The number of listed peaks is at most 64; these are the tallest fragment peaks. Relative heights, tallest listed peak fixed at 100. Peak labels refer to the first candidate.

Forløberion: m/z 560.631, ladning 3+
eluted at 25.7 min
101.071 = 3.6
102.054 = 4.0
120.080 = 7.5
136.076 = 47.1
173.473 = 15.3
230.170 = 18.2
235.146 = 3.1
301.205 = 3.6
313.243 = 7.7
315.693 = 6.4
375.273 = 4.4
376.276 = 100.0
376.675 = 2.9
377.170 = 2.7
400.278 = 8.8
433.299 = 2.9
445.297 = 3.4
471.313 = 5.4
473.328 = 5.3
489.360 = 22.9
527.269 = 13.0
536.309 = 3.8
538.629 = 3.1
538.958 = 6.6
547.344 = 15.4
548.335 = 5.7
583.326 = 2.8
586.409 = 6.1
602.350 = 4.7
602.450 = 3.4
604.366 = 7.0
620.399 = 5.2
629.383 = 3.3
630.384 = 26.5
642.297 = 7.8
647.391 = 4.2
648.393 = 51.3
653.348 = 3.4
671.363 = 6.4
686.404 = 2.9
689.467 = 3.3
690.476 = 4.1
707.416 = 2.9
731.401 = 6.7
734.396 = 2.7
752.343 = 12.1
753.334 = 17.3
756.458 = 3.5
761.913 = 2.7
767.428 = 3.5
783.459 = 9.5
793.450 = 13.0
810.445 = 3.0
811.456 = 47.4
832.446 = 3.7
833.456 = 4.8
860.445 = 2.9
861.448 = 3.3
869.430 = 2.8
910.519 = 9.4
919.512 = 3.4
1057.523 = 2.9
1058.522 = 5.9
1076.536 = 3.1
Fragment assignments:
101.07 imm Q
120.08 imm F
136.08 imm Y
230.17 cleaved tag
301.21 b1
376.28 y1
376.68 y4-H2O 2+
377.17 y4-NH3 2+
400.28 b2
527.27 y2
547.34 b3
620.40 a4
630.38 b4-H2O
642.30 y3
648.39 b4
752.34 y4-H2O
753.33 y4-NH3
783.46 a5
793.45 b5-H2O
811.46 b5
869.43 y5
910.52 b6
Leading candidate: (tmt)-AVFTYVQDC(triox)K(tmt)
Confidence: 0.90
Next best: none found
Molecular formula: C69[13C]8H120N14[15N]2O23S; Calculated monoisotopic mass: 1678.8642 Da; Bonds covered: 9 of 9; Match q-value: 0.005

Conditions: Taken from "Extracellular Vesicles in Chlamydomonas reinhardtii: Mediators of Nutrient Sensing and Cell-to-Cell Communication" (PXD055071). This sample is of Chlamydomonas reinhardtii origin. Digestion of the proteins employed trypsin. The peptide ions were fragmented by HCD; the mass spectrometer was Orbitrap Fusion.